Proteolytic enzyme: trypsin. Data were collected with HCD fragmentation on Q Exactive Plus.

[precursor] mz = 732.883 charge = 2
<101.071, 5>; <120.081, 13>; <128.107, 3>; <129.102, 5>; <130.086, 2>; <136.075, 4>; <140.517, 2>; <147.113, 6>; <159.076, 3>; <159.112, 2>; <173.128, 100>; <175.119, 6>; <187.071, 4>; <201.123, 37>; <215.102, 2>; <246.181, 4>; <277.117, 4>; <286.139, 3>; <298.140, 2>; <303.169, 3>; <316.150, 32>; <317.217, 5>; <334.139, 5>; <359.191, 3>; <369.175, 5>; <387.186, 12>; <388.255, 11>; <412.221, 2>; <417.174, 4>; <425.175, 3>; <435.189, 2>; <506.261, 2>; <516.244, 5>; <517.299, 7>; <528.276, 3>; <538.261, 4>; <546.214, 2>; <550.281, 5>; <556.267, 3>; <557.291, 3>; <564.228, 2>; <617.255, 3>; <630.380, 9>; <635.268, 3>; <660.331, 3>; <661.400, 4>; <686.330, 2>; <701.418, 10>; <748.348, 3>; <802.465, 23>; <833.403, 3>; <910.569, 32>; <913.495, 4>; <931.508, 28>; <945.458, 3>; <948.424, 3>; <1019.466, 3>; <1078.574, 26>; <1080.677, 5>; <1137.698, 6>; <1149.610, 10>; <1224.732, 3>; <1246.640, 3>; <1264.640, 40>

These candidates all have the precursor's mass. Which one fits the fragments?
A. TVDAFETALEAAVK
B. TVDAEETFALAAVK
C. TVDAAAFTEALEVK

Candidate A. Matched b and y ions by option: 15 for A, 10 for B and 8 for C.

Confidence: firm
Peak annotations: immonium F 120.081, y_1-H2O 129.102, y_1-NH3 130.086, y_1 147.113, internal DA-CO 159.076, a_2 173.128, internal DA 187.071, b_2 201.123, internal VD 215.102, y_2 246.181, internal FE 277.117, internal VDA 286.139, b_3-H2O 298.140, b_3 316.150, y_3 317.217, internal DAF 334.139, a_4 359.191, b_4-H2O 369.175, b_4 387.186, y_4 388.255, b_5-H2O 516.244, y_5 517.299, y_6 630.380, y_7 701.418, y_8 802.465, y_9-H2O 913.495, y_9 931.508, y_10 1078.574, y_11 1149.610, y_12 1264.640